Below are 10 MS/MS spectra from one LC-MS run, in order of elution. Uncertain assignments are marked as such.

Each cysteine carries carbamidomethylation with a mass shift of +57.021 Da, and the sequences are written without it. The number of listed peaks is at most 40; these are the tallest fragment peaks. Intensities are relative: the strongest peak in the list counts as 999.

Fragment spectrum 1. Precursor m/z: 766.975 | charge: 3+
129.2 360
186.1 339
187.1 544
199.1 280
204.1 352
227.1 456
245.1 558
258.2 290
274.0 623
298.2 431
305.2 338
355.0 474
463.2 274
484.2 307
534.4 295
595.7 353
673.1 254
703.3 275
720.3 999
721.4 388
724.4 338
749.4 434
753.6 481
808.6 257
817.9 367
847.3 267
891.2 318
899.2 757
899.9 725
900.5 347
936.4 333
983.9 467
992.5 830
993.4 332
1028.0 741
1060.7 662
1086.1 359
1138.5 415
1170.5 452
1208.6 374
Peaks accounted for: 305.2 [y3 +SAK], 463.2 [y5 +SA], 534.4 [y6 +A], 720.3 [y8 +GQ(deam)], 936.4 [y10 +SQ(deam)], 1208.6 [y13 +ASN], 753.6 [y15++ +CH], 817.9 [y16++ +E], 899.2 [y17++ +Y], 992.5 [y19++ +GE], 1028.0 [y20++ +A], 245.1 [b2 +ED], 129.2 [y1-H2O], 703.3 [y8-NH3], 227.1 [b2-H2O], 673.1 [y14++ or b12-H2O++], 721.4 [y8 iso1]
Candidate: EDAGEYECHASNSQ(deam)GQ(deam)ASASAK (0.85) or EDAGEYECHASN(deam)SQGQ(deam)ASASAK (0.10)
Mods: deamidation on Q14 and deamidation on Q16; Residues whose order the peaks leave open: E1-D2, G4-E5, C8-H9, A10-N12, S13-Q14, G15-Q16, S18-A19, S20-K22

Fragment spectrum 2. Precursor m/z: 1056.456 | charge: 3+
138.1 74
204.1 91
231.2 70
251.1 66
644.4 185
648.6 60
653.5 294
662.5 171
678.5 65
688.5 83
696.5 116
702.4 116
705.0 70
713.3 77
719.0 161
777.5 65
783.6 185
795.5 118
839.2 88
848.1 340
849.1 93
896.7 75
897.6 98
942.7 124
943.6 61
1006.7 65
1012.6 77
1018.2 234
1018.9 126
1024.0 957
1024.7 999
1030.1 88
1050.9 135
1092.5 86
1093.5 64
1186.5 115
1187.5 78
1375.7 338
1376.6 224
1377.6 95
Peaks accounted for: 678.5 [y5], 1092.5 [y9], 1375.7 [y12 +PGE], 688.5 [y12++], 1006.7 [y17++], 644.4 [b6], 713.3 [b7-H3PO4], 1186.5 [b11-H3PO4], 662.5 [b12-H3PO4++], 702.4 [b12-H2O++], 719.0 [b13-H3PO4++], 783.6 [b14-H3PO4++], 848.1 [b15-H3PO4++], 942.7 [y16++ or y24+++], 1024.0 [precursor-H3PO4+++], 1050.9 [precursor-H2O+++], 1093.5 [y9 iso1], 1187.5 [b11-H3PO4 iso1], 1376.6 [y12 iso1]
Candidate: GERGEDS(ph)SEEKHLEEPGETQNAFLNER (0.55) or GERGEDSS(ph)EEKHLEEPGETQNAFLNER (0.35)

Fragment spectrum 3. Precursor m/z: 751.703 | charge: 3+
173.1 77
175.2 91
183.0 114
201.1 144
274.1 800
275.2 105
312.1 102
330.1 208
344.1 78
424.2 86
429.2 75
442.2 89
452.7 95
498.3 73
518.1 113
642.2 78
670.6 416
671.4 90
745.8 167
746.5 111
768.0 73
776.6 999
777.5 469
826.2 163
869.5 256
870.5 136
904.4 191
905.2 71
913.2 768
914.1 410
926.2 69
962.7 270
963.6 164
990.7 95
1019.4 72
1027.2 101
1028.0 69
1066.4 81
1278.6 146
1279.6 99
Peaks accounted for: 175.2 [y1 +R], 274.1 [y2 +V], 670.6 [y11++], 776.6 [y13++ +PD], 518.1 [y13+++], 826.2 [y14++ +V], 869.5 [y15++ +S], 913.2 [y16++ +S], 962.7 [y17++ +V], 1027.2 [y18++ +E], 201.1 [b2 +Q(deam)A], 330.1 [b3 +E], 429.2 [b4 +V], 990.7 [b18++], 183.0 [b2-H2O], 312.1 [b3-H2O], 498.3 [b5-H2O], 173.1 [a2], 904.4 [y16-NH3++ or y16-H2O++], 745.8 [precursor-H2O+++]
Candidate: Q(deam)AEVSSVPDHLTSCVRPDVR (0.99)
Mods: deamidation on Q1; Residues whose order the peaks leave open: Q1-A2, P8-D9, H10-D18

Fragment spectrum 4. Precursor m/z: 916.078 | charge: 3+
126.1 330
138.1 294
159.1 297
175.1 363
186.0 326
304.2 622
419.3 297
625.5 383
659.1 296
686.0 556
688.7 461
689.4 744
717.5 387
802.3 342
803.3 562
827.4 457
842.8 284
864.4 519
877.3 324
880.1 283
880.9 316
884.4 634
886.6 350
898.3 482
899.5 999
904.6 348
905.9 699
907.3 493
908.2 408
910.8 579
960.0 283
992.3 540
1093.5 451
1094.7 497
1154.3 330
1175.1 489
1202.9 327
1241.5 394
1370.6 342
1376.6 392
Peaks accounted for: 175.1 [y1 +R], 304.2 [y2 +E], 419.3 [y3 +N(deam)], 864.4 [y7], 1093.5 [y9 +TQ], 1376.6 [y12 +PGE], 688.7 [y12++], 1241.5 [b11], 1370.6 [b12 +E], 686.0 [b12++], 827.4 [b15++ +PGE], 159.1 [a2]
Candidate: GEDSSEEKHLEEPGETQNAFLN(deam)ER (0.90)
Mods: deamidation on N22; Residues whose order the peaks leave open: G1-E11, P13-E15, T16-Q17, N18-L21

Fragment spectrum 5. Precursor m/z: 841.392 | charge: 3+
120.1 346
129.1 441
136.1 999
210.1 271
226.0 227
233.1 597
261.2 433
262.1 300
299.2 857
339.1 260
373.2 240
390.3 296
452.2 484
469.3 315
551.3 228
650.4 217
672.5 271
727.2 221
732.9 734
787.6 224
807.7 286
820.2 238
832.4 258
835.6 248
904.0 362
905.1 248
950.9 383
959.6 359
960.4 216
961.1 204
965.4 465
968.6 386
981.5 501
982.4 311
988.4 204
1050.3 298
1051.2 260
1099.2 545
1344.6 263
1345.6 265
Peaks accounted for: 390.3 [y3 +QDK], 650.4 [y5 +LF], 981.5 [y8 +PSF], 1344.6 [y11 +PQ(deam)H], 787.6 [y13++ +QT], 968.6 [y16++ +QSF], 1050.3 [y17++ +Y], 732.9 [y18+++ +P], 820.2 [b13++], 129.1 [y1-H2O], 373.2 [y3-NH3], 299.2 [a2], 835.6 [precursor-H2O+++], 120.1 [imm(F)], 136.1 [imm(Y)], 982.4 [y8 iso1], 1345.6 [y11 iso1]
Candidate: YYPYQSFQTPQ(deam)HPSFLFQDK (0.70) or YYPYQ(deam)SFQTPQHPSFLFQDK (0.10) or YYPYQSFQ(deam)TPQHPSFLFQDK (0.10)

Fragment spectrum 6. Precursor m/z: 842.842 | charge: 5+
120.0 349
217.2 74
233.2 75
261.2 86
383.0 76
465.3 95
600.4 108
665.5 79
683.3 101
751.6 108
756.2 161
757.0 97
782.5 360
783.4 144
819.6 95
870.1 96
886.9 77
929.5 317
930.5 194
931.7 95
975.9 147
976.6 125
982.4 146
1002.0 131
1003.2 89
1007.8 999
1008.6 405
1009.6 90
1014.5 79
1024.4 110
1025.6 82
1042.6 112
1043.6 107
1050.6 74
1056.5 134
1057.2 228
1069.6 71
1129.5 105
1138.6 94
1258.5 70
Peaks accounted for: 600.4 [y5], 1024.4 [y8 +NFY], 1138.6 [y9 +N], 1007.8 [y27+++], 683.3 [b7], 782.5 [b8 +V], 929.5 [b9 +F], 465.3 [b9++], 665.5 [b7-H2O], 1014.5 [a10], 1042.6 [b10 or b19++], 1056.5 [y28+++ or b30-H2O+++], 120.0 [imm(F)], 783.4 [b8 iso1], 930.5 [b9 iso1]
Candidate: RTVAAPSVFIFPPSDEQLKSGTASVVCLLNNFYPREAK with an M+1 precursor (0.50)

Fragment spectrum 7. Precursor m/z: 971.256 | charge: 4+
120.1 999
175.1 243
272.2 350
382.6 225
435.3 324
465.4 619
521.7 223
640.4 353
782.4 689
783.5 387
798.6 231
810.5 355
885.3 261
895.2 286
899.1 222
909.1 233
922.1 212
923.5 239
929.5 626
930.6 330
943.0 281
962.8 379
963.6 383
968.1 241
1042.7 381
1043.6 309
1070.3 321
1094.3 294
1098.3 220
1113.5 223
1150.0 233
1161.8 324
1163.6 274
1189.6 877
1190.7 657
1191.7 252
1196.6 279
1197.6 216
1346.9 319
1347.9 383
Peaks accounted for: 175.1 [y1 +R], 272.2 [y2 +P], 435.3 [y3 +Y], 810.5 [y6 +NNF], 923.5 [y7 +L], 1196.6 [y9 +CL], 963.6 [y17++], 1346.9 [y24++], 782.4 [b8], 929.5 [b9 +F], 465.4 [b9++], 521.7 [b10++ +I], 1189.6 [b11 +F], 922.1 [b17++], 1150.0 [b32+++], 1042.7 [b19++ or b10], 120.1 [imm(F)], 783.5 [b8 iso1], 930.6 [b9 iso1], 1190.7 [b11 iso1], 1197.6 [y9 iso1]
Candidate: RTVAAPSVFIFPPSDEQLKSGTASVVCLLNNFYPR with an M+1 precursor (0.85)
Mods: only the fixed ones; Residues whose order the peaks leave open: R1-V8, P12-Q17, K19-V26, C27-L28, N30-F32

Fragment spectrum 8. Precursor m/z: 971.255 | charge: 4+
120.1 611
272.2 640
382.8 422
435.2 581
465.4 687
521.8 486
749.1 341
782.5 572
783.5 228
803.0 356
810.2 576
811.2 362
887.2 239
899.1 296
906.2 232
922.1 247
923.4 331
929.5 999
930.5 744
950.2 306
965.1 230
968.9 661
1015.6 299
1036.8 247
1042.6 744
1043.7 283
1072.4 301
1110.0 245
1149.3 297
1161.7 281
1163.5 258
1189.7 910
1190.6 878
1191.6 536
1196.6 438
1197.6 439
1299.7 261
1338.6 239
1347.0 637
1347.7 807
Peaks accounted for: 272.2 [y2 +PR], 435.2 [y3 +Y], 810.2 [y6 +NNF], 923.4 [y7 +L], 1196.6 [y9 +CL], 1347.0 [y24++], 782.5 [b8], 929.5 [b9 +F], 465.4 [b9++], 521.8 [b10++ +I], 1189.7 [b11 +F], 922.1 [b17++], 1161.7 [a11], 1042.6 [b10 or b19++], 120.1 [imm(F)], 783.5 [b8 iso1], 811.2 [y6 iso1], 930.5 [b9 iso1]
Candidate: RTVAAPSVFIFPPSDEQLKSGTASVVCLLNNFYPR with an M+1 precursor (0.40) or RTVAAPSVFIFPPSDEQ(deam)LKSGTASVVCLLNNFYPR (0.35)

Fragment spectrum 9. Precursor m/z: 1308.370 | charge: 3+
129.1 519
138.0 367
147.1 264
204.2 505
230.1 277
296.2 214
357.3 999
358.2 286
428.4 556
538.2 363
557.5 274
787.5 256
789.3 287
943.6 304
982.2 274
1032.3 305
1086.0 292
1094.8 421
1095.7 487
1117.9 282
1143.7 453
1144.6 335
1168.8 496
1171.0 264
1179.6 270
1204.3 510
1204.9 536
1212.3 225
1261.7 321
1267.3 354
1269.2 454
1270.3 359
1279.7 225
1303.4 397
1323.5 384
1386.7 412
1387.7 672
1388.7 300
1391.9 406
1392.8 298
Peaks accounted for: 147.1 [y1 +K], 357.3 [y3 +PL], 428.4 [y4 +A], 557.5 [y5 +E], 787.5 [y7 +TE], 943.6 [y9 +GV], 1143.7 [y11 +LS], 1386.7 [y14 +GAD], 982.2 [y19++], 1323.5 [y26++], 1204.3 [y35+++], 1179.6 [b11], 1391.9 [b13 +VL], 789.3 [b15++ +GQ], 1094.8 [b21++], 1269.2 [b24++ +FSN(deam)], 129.1 [y1-H2O], 296.2 [b3-H2O], 1086.0 [b21-H2O++ or b21-NH3++], 1117.9 [y22++ or y32+++], 358.2 [y3 iso1], 1144.6 [y11 iso1], 1392.8 [b13 iso1]
Candidate: LSITGTYDLKSVLGQLGITKVFSN(deam)GADLSGVTEEAPLK (0.55)

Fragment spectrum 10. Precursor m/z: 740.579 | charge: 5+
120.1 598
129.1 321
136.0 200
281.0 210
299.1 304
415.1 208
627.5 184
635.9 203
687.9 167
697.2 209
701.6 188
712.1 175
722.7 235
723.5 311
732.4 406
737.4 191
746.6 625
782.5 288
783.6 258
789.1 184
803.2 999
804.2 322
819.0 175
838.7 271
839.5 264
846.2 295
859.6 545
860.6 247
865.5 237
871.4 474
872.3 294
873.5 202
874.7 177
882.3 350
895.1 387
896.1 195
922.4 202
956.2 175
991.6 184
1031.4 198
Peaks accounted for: 627.5 [y5], 871.4 [y7 +PF], 1031.4 [y8 +C], 782.5 [y12++], 882.3 [y14++ +AQ(deam)], 956.2 [y15++ +F], 991.6 [y16++ +A], 281.0 [b5++], 697.2 [b12++], 746.6 [b13++ +V], 803.2 [b14++ +L], 859.6 [b15++ +I], 895.1 [b16++ +A], 129.1 [y1-H2O], 120.1 [imm(F)], 136.0 [imm(Y)], 872.3 [y7 iso1]
Candidate: FKDLGEENFKALVLIAFAQ(deam)YLQQCPFEDHVK (0.35) or FKDLGEENFKALVLIAFAQYLQ(deam)QCPFEDHVK (0.20) or FKDLGEENFKALVLIAFAQYLQQ(deam)CPFEDHVK (0.20) or FKDLGEENFKALVLIAFAQYLQQCPFEDHVK with an M+1 precursor (0.05)

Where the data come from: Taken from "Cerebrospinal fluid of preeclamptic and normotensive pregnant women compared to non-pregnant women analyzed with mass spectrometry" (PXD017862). Sampled organism(s): Homo sapiens. Sample details: material: cerebrospinal fluid; clinical group: non-pregnant. Digestion was done with trypsin. Acquisition details: instrument Orbitrap Fusion Lumos, fragmentation HCD. Fragment tolerance: 0.5 m/z.